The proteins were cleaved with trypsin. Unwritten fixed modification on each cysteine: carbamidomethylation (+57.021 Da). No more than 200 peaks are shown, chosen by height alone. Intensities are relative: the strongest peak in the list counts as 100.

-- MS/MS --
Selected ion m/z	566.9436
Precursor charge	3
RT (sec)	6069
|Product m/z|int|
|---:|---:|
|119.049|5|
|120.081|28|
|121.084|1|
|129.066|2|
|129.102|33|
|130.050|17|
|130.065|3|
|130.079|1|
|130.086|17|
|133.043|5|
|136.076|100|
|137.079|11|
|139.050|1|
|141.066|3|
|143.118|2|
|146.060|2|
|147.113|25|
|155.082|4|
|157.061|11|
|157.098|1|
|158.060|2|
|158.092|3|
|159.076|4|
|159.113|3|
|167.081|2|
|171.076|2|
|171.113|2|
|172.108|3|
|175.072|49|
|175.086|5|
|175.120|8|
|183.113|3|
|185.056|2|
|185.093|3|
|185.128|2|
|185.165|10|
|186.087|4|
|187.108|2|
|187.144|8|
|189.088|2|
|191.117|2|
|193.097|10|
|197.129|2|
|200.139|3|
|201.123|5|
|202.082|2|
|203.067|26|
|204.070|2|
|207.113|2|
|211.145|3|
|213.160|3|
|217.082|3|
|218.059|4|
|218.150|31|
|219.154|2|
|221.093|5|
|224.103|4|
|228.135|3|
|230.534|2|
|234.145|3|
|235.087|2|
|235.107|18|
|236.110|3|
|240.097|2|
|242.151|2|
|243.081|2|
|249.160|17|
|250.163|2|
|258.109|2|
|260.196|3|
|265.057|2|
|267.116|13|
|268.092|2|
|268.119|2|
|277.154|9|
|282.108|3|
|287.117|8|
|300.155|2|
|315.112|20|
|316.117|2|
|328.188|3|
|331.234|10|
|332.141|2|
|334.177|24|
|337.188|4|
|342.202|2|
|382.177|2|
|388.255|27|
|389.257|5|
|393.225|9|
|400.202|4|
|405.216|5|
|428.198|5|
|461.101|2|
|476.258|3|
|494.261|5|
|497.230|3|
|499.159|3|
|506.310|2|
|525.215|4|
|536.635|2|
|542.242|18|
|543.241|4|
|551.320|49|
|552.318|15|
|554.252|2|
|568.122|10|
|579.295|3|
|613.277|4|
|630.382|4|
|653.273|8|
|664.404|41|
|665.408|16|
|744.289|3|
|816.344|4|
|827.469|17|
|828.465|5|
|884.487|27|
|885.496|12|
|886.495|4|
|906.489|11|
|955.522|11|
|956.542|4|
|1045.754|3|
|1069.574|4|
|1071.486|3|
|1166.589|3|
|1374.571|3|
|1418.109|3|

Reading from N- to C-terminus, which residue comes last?
Lysine, written K.

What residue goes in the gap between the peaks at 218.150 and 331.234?
Taking the difference yields 113.084, in agreement with leucine or isoleucine (L/I), residue mass 113.084.

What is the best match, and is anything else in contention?
DSPGCINAGYIYGIAK [99%]

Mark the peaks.
136.076: imm. Y | 175.072: a2 | 551.320: y5 | 664.404: y6 | 129.102: y1-H2O | 218.150: y2 | 388.255: y4 | 884.487: y8 | 203.067: b2 | 147.113: y1 | 334.177: internal GYI | 315.112: internal PGC | 542.242: internal PGCIN | 249.160: internal YI-CO | 130.086: y1-NH3 | 827.469: y7 | 665.408: y6 13C | 552.318: y5 13C | 885.496: y8 13C | 137.079: imm. Y 13C | 955.522: y9 | 193.097: internal GY-CO | 331.234: y3 | 277.154: internal YI | 201.123: y2-NH3 | 221.093: internal GY | 405.216: internal AGYI | 428.198: internal PGCI | 389.257: y4 13C | 133.043: imm. C(cam) | 828.465: y7 13C | 155.082: internal PG | 218.059: internal GC | 1069.574: y10 | 186.087: internal NA | 886.495: y8 13C2 | 613.277: internal PGCINA | 543.241: internal PGCIN 13C | 200.139: y2-H2O | 158.092: internal NA-CO | 185.093: internal SP | 499.159: b5-H2O | 282.108: b3-H2O | 228.135: internal IN | 143.118: internal GI-CO | 316.117: internal PGC 13C | 171.113: internal GI | 242.151: internal GIA | 185.056: b2-H2O | 167.081: internal SP-H2O | 250.163: internal YI-CO 13C | 185.128: internal IA | 204.070: b2 13C | 219.154: y2 13C | 129.066: internal AG | 157.098: internal SP-CO

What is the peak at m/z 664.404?
The annotation at m/z 664.404 is y6, which stands for the last 6 residues (IYGIAK), charge 1+.